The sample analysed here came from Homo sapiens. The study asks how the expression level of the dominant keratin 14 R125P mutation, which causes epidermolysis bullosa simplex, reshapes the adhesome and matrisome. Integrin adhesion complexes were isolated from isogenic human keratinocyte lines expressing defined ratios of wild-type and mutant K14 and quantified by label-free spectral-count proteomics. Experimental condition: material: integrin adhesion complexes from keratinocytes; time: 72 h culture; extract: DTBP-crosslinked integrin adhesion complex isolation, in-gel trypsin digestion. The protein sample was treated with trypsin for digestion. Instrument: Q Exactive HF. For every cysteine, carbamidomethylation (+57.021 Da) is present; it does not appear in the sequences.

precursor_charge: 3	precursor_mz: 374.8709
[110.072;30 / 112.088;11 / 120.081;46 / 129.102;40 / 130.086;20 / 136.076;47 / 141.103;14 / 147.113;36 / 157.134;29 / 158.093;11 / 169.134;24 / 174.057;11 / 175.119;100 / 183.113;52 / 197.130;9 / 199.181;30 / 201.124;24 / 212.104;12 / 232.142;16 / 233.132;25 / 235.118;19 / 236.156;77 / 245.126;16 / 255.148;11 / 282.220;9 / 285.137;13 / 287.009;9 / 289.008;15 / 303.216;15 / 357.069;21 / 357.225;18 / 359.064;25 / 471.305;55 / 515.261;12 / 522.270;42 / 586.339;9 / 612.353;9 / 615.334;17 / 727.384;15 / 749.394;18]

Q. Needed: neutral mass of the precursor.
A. Subtract 1.00728 from the m/z and multiply the result by 3: 1121.591 Da.

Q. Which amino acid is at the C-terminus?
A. Arginine, written R.

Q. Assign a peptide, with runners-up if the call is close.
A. {"M(ox)LIYDPAKR": "99%"}

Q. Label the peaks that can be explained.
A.
  112.09 imm. R-NH3
  136.08 imm. Y
  158.09 y1-NH3
  175.12 y1
  197.13 b2-CH4SO
  233.13 a2
  236.16 y4++
  303.22 y2
  357.23 y3-NH3
  471.31 y4
  749.39 y6

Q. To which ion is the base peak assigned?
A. The ion at m/z 175.119 is y1, corresponding to the last residue (R), charge 1+.

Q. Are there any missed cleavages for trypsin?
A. 1 (after K8).

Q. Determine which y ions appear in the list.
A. y1, y2, y4 and y6.